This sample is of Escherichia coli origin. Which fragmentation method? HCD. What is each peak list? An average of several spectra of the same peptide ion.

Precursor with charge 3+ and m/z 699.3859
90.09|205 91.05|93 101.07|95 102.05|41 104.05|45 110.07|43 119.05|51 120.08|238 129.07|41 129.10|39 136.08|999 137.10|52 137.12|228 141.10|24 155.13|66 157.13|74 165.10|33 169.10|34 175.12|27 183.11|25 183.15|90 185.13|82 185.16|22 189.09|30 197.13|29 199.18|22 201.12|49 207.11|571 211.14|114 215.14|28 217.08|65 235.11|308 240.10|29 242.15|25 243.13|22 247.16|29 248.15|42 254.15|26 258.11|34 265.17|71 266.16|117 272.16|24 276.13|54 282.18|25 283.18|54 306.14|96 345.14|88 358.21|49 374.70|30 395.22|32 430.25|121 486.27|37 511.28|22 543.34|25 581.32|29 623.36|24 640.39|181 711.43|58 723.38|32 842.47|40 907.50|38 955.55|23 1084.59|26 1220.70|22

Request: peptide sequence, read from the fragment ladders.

From precursor m/z 699.3859 and charge 3+, the neutral mass comes to 2095.136 Da.

Reading from the C-terminal end, the y series starts at water plus a proton (19.018):
y1 155.13: +136.11 = K(+8.01)
y2 283.18: +128.05 = Q
y3 430.25: +147.07 = F
y4 543.34: +113.09 = L/I
y5 640.39: +97.05 = P
y6 711.43: +71.04 = A
y7 842.47: +131.04 = M
y8 955.55: +113.08 = L/I
y9 1084.59: +129.04 = E
y10 1220.70: +136.11 = K(+8.01)
Delta (MH+ - last y): 875.44 = an open gap

b ladder from the N-terminus, baseline proton = 1.007:
b2 235.11: +234.10 = maybe A + Y, or F + S, or H + P; order not shown
b3 306.14: +71.03 = A

The complement of y 1220.70 lies 570.31 from b 306.14: an open gap

Combined: <234.10>A<570.31>K(+8.01)ELMAPLFQK(+8.01). These steps give only the mass of each gap. Mass does not tell L from I, so L stands for either.

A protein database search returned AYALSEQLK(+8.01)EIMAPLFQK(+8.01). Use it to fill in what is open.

Gap 234.10 -> AY (234.100)
Gap 570.31 -> LSEQL (570.301)
Whole peptide: calculated 2095.136 Da, measured 2095.136.

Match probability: 0.99
Assignments: immonium Q (101.07); immonium E (102.05); immonium M (104.05); immonium F (120.08); immonium Y (136.08); y1-18 (137.12); internal AP-28 (141.10); y1 (155.13); internal AL-28 (157.13); internal AP (169.10); internal LS-18 (183.11); internal PL-28 (183.15); internal AL (185.13); internal SE-28 (189.09); internal LS (201.12); a2 (207.11); internal PL (211.14); internal EI-28 (215.14); internal SE (217.08); b2 (235.11); internal EQ-18 (240.10); internal QL (242.15); internal EI (243.13); internal ALS-18 (254.15); internal EQ (258.11); y2-18 (265.17); y2-17 (266.16); internal ALS (272.16); internal FQ (276.13); internal APL (282.18); y2 (283.18); b3 (306.14); internal SEQ (345.14); internal PLF (358.21); y3 (430.25); internal PLFQ (486.27); y4 (543.34); y5-17 (623.36); y5 (640.39); y6 (711.43); y7 (842.47); y8 (955.55); y9 (1084.59); y10 (1220.70)